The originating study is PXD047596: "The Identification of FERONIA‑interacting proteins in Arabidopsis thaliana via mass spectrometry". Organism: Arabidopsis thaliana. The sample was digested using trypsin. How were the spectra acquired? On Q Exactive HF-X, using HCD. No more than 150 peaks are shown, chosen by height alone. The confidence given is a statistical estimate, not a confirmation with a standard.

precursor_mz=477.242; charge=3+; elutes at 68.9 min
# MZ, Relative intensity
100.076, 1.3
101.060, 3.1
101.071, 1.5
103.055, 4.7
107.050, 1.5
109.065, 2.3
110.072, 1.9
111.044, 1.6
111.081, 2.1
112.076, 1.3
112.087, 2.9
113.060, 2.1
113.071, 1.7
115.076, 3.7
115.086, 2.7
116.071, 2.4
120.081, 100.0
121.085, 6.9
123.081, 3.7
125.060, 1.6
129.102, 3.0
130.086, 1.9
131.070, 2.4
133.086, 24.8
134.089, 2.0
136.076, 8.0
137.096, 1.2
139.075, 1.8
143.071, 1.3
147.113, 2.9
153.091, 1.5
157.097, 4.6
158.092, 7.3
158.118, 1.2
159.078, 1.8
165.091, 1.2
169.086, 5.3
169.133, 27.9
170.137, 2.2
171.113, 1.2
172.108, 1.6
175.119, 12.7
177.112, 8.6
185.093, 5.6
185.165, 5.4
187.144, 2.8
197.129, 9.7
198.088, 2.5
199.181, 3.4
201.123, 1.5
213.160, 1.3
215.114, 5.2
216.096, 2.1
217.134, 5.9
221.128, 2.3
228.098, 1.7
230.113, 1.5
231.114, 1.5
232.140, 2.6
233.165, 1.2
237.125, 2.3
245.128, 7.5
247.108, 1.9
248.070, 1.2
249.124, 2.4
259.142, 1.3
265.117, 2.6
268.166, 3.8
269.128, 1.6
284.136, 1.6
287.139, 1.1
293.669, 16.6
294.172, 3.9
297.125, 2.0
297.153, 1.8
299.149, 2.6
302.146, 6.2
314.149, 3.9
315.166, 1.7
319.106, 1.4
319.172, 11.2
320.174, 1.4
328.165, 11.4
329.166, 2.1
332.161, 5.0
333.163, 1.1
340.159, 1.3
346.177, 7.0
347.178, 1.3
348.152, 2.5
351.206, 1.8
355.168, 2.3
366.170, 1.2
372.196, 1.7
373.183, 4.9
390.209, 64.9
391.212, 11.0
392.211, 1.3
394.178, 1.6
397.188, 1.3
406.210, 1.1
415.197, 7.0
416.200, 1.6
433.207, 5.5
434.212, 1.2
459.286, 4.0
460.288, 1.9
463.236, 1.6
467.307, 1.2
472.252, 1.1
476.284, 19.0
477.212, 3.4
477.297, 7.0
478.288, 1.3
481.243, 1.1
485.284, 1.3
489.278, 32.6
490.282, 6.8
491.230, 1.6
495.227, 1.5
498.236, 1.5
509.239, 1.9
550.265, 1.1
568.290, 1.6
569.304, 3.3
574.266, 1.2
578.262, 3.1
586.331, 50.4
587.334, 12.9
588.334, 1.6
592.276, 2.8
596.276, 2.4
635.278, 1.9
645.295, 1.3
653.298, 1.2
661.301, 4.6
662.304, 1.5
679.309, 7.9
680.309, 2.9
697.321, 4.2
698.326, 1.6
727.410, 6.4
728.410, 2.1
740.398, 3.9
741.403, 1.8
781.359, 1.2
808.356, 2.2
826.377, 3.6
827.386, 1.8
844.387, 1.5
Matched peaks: 112.087: imm R-NH3, 120.081: imm F, 121.085: imm F isotope, 136.076: imm Y, 157.097: a2, 158.092: y1-NH3, 159.078: AS internal, 169.133: PV-CO internal, 170.137: PV-CO internal isotope, 171.113: VA internal, 175.119: y1, 185.093: b2, 197.129: PV internal, 198.088: ASG-H2O internal, 215.114: y2-NH3, 216.096: ASG internal, 217.134: PF-CO internal, 221.128: FT-CO internal, 231.114: FT-H2O internal, 232.140: y2, 237.125: TY-CO internal, 245.128: PF internal, 247.108: TY-H2O internal, 249.124: FT internal, 265.117: TY internal, 268.166: PVA internal, 293.669: y6++, 294.172: y6++ isotope, 302.146: y3-NH3, 314.149: b3-H2O, 315.166: VASG internal, 319.172: y3, 320.174: y3 isotope, 328.165: PFT-H2O internal, 329.166: PFT-H2O internal isotope, 332.161: b3, 333.163: b3 isotope, 346.177: PFT internal, 347.178: PFT internal isotope, 372.196: y4-H2O, 373.183: y4-NH3, 390.209: y4, 391.212: y4 isotope, 392.211: y4 2nd isotope, 415.197: b4-H2O, 416.200: b4-H2O isotope, 433.207: b4, 434.212: b4 isotope, 472.252: y5-NH3, 489.278: y5, 490.282: y5 isotope, 509.239: PFTY internal, 569.304: y6-NH3, 578.262: b5-H2O, 586.331: y6, 587.334: y6 isotope, 588.334: y6 2nd isotope, 596.276: b5, 679.309: b6-H2O, 680.309: b6-H2O isotope, 697.321: b6, 698.326: b6 isotope, 826.377: b7-H2O, 827.386: b7-H2O isotope, 844.387: b7
Potential peptides:
* SPFTYTFPVASGR	very high
Neutral mass: 1428.704 Da
Order not fixed by the main ion series: S1-P2